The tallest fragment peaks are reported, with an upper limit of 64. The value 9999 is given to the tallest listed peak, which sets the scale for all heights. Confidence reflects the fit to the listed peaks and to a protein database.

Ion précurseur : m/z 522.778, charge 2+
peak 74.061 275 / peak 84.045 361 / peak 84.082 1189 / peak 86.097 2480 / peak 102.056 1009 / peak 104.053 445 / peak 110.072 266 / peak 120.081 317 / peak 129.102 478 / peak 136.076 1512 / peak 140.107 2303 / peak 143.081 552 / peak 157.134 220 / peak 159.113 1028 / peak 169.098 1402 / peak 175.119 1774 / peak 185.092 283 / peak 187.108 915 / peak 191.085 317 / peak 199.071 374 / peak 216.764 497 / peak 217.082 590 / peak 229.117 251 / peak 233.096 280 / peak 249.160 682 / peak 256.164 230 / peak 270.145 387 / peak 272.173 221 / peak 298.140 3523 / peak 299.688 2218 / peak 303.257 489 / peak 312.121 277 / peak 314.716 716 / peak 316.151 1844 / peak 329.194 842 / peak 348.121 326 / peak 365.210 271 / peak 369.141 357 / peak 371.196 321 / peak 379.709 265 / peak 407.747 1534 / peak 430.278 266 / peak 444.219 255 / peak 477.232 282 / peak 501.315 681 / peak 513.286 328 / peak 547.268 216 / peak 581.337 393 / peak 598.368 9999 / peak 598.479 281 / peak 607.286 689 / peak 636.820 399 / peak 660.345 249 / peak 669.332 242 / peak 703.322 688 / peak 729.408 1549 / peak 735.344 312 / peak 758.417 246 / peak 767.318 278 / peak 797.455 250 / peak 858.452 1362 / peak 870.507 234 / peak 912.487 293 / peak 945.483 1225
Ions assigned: 175.12 y1, 430.28 y3, 501.32 y4, 598.37 y5, 299.69 y5++, 729.41 y6, 365.21 y6++, 858.45 y7, 945.48 y8, 187.11 b2, 316.15 b3, 581.34 y5-NH3, 169.10 b2-H2O, 298.14 b3-H2O, 159.11 a2, 143.08 internal AA, 199.07 internal SE-H2O, 217.08 internal SE, 256.16 internal AK[Propionyl], 348.12 internal SEM, 84.05 Imm-E-H2O, 102.06 Imm-E, 104.05 Imm-M
Putative peptide: VSEMPAAK[Propionyl]R
Estimated confidence: 90%
Chemical formula: C44H77N13O14S
Share of listed intensity explained: 60%
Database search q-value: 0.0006
Protein's organism: Homo sapiens

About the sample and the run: Species of origin: Homo sapiens. Experimental condition: strain: U2OS; material: cells (histone gel bands from total extract). The protease here was trypsin. Spectra were acquired by HCD fragmentation; the instrument was Q Exactive HF.